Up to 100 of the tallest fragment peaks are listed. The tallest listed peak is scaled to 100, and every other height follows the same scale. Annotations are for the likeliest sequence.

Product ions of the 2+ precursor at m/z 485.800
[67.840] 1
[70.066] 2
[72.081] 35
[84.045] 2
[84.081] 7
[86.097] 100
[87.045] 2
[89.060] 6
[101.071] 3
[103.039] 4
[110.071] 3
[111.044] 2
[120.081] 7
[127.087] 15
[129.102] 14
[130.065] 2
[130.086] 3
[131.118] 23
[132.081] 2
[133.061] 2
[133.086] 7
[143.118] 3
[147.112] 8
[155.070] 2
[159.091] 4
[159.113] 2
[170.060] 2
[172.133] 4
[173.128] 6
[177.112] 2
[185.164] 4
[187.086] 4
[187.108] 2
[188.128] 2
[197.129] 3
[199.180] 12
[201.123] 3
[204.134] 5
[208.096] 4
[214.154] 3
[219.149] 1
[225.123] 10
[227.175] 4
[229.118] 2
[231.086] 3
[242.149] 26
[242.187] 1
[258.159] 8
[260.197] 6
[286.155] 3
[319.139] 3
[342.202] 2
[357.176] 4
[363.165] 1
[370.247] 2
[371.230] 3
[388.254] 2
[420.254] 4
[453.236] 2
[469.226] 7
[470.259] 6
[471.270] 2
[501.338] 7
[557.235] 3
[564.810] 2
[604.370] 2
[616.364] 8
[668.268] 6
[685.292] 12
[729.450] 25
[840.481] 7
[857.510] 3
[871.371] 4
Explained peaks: immonium L/I at 86.097; b2 at 242.149; y6 at 729.450; y1-H2O at 129.102; b2-NH3 at 225.123; y5 at 616.364; y1 at 147.112; immonium K-NH3 at 84.081; y4 at 501.338; y7-NH3 at 840.481; b4 at 470.259; y2 at 260.197; int(QLD) at 357.176; y7-H2O++ at 420.254; y1-NH3 at 130.086; int(LD-CO) at 201.123; a2 at 214.154; y7 at 857.510; immonium Q at 101.071; y3-NH3 at 371.230; y3 at 388.254; int(LD) at 229.118; immonium Q-NH3 at 84.045; y3-H2O at 370.247; b4-NH3 at 453.236; int(LDL) at 342.202; y2-H2O at 242.187
Proposed sequence: LQLDLQLK, probability 99%
Cleavages seen: 7 of 7 | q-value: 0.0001 | Measured neutral mass: 969.585 Da | Order not fixed by the main ion series: none

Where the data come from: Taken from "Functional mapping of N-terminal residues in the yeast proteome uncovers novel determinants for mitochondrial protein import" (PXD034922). The biological material was derived from Saccharomyces cerevisiae. Sample conditions: strain: BY4741; material: cells; genotype: NAT3-protein A tagged; treatment: bait Nat3p (NatB); extract: IgG affinity purification of translating ribosomes (sel-TRAP). Enzyme: trypsin. Recorded with HCD fragmentation (instrument: Q Exactive).